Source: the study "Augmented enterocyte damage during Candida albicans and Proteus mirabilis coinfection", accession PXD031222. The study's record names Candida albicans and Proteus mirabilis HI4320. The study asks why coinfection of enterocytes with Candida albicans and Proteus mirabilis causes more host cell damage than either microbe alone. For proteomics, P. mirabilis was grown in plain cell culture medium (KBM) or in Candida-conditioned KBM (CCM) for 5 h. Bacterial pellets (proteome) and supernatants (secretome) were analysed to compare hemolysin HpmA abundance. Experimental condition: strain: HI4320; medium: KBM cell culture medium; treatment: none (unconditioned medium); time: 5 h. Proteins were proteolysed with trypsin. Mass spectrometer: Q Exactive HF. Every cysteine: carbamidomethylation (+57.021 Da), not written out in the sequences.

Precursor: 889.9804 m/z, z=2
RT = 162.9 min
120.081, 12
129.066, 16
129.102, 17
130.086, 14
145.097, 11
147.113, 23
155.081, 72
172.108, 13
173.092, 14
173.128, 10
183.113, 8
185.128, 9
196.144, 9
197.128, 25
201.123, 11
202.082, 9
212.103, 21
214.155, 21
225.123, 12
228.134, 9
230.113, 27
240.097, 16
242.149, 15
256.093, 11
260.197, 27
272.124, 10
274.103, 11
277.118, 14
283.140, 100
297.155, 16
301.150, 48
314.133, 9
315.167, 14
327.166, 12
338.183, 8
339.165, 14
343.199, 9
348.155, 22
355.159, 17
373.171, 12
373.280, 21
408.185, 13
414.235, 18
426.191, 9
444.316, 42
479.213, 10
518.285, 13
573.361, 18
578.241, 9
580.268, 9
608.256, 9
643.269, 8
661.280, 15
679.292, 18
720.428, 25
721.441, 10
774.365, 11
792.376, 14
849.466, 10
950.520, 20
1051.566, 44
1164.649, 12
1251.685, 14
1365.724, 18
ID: ATQLNSITTEFEALLK - almost certain
Modified residues: none; Chemical formula: C79H131N19O27; Theoretical neutral mass: 1777.9462 Da; Share of listed intensity explained: 71%; Protein match: Cytosol non-specific dipeptidase (pepD, B4EUU6); Species: Proteus mirabilis; Neutral mass: 1777.946 Da; Residues whose order the peaks leave open: A1-T2
Fragment matches:
283.140: b3-H2O
155.081: b2-H2O
301.150: b3
1051.566: y9
444.316: y4
260.197: y2
230.113: internal TQ
720.428: y6
147.113: y1
348.155: internal FEA
373.280: y3
214.155: internal QL-CO
212.103: internal TQ-H2O
950.520: y8
1365.724: y12
414.235: b4
573.361: y5
129.102: y1-H2O
297.155: internal LNS-H2O
242.149: internal QL
173.092: b2
130.086: y1-NH3
277.118: internal EF
1251.685: y11
315.167: internal LNS
120.081: imm F
1164.649: y10
201.123: internal SI
145.097: a2
173.128: internal SI-CO
849.466: y7
479.213: internal TTEF
185.128: internal AL
228.134: internal LN
343.199: internal TQL
202.082: internal NS
183.113: internal SI-H2O